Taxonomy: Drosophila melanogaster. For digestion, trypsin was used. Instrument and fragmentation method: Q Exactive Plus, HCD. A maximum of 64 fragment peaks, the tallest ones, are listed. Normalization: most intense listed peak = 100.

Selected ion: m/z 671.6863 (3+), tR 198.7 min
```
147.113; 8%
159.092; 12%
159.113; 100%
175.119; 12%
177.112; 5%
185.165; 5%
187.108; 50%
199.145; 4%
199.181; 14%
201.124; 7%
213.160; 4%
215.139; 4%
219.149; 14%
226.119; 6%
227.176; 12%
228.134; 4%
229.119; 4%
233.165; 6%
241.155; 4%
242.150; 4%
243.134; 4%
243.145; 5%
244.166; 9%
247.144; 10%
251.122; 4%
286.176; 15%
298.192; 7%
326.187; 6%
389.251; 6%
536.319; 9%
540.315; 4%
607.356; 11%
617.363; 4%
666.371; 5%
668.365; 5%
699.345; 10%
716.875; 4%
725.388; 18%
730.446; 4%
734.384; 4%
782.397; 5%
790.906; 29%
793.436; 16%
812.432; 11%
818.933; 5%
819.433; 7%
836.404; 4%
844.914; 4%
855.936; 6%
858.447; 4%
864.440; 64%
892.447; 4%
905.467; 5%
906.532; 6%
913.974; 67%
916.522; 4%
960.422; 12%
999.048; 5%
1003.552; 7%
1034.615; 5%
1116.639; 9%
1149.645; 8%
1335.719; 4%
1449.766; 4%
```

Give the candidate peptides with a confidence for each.
1. SVVFMNWDKIWAFNKK (almost certain, 99%)

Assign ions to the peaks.
147.11 → y1
389.25 → y3
536.32 → y4
607.36 → y5
793.44 → y6
1034.62 → y8
1149.65 → y9
1335.72 → y10
668.37 → y10(2+)
1449.77 → y11
725.39 → y11(2+)
790.91 → y12(2+)
864.44 → y13(2+)
913.97 → y14(2+)
187.11 → b2
286.18 → b3
716.88 → y11-NH3(2+)
782.40 → y12-NH3(2+)
905.47 → y14-NH3(2+)
159.11 → a2
199.15 → internal VV
219.15 → internal VF-CO
243.15 → internal NK
247.14 → internal VF
159.09 → W immonium